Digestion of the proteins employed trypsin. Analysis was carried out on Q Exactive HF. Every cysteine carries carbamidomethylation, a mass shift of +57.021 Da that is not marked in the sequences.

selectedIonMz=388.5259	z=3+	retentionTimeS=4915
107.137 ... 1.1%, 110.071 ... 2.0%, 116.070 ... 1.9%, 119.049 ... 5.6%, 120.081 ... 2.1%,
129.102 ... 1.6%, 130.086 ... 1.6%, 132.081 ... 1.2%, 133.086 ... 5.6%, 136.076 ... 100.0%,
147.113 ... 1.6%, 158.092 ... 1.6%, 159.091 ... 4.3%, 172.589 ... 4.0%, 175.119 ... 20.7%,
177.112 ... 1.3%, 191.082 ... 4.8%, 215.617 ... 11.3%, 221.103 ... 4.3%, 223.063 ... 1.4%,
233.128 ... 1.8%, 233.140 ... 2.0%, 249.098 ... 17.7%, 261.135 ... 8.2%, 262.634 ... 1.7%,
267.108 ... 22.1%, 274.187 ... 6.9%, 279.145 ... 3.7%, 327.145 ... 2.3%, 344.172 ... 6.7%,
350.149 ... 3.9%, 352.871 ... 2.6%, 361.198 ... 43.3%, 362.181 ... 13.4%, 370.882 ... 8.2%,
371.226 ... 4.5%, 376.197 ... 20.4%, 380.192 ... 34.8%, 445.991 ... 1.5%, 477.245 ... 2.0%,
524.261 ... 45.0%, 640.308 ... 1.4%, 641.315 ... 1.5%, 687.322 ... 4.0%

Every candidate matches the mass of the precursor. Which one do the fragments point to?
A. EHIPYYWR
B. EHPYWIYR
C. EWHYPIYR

A, peptide EHIPYYWR.

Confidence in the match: 99%
Annotation:
y1	175.119
y2	361.198
y3	524.261
y3^2+	262.634
y4	687.322
b2	267.108
b3	380.192
b4	477.245
b5	640.308
y1-17	158.092
y2-17^2+	172.589
b2-18	249.098
b3-18	362.181
int. YW	350.149
immonium H	110.071
immonium Y	136.076
immonium W	159.091